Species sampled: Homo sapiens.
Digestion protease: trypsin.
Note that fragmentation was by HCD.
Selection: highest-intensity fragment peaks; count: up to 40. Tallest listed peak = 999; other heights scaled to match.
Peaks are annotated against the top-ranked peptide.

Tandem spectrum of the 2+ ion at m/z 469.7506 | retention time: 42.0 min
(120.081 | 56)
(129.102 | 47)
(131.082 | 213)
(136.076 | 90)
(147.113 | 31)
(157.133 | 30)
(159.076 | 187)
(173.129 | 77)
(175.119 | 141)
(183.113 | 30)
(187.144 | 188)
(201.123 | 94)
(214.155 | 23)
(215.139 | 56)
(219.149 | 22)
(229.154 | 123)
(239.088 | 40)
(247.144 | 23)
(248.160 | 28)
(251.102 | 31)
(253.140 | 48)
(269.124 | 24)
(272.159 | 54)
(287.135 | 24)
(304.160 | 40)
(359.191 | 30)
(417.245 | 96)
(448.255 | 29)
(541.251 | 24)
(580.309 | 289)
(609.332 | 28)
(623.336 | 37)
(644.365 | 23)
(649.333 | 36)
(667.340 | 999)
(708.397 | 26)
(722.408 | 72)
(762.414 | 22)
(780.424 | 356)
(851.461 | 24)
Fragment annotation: {"y1+": 175.119, "y2+": 304.160, "y3+": 417.245, "y4+": 580.309, "y5+": 667.340, "y6+": 780.424, "y7+": 851.461, "b2+": 159.076, "b3+": 272.159, "b4+": 359.191, "y2-NH3+": 287.135, "y5-H2O+": 649.333, "y6-H2O+": 762.414, "a2+": 131.082, "int(IS-CO)": 173.129, "int(IS-H2O)": 183.113, "int(IS)": 201.123, "int(SY)": 251.102, "immonium Y": 136.076}
Peptide: SAISYIER
Conf.: 99%
Mods: none
Molecular formula: C41H67N11O14
Calculated monoisotopic mass: 937.4869 Da
Matched intensity: 74%
Taxon: Homo sapiens
Residues the ladder does not order: none